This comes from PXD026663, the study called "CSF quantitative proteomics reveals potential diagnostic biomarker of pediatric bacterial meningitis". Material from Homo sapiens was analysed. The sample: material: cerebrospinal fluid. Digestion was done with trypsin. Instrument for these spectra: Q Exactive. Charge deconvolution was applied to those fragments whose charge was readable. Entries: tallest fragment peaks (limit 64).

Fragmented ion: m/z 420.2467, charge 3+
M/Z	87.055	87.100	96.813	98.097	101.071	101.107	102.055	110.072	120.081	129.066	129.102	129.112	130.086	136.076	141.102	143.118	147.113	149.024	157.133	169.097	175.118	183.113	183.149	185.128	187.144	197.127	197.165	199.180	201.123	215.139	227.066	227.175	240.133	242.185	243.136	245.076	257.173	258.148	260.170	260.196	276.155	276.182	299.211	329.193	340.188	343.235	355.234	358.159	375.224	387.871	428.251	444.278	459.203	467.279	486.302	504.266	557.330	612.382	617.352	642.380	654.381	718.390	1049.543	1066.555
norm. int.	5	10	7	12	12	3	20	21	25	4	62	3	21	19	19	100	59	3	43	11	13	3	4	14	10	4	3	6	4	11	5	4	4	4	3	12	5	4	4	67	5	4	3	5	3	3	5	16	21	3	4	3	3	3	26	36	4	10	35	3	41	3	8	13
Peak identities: y1 +K at 147.113, y2 +L at 260.196, y3 +D at 375.224, y4 +E at 504.266, y5 +L at 617.352, y6 +T at 718.390, b2 +[+57.0215]-LK at 299.211, b3 +E at 428.251, b5 +LT at 642.380, y1-18 at 129.102, y1-17 at 130.086, y2-18 at 242.185, b2-18^2 at 141.102, a1 at 143.118, int LT-28 at 187.144, int LT-18 at 197.127, int LT at 215.139, int ED-18 at 227.066, int EL at 243.136, int ED at 245.076, int LED at 358.159, imm K at 101.107, imm E at 102.055
Likeliest peptide: [+57.0215]-LKELTLEDLK, 55%; alternatively LK[+57.0215]ELTLEDLK, 15%
The site of the modification is ambiguous.
Observed mass: 1257.718 Da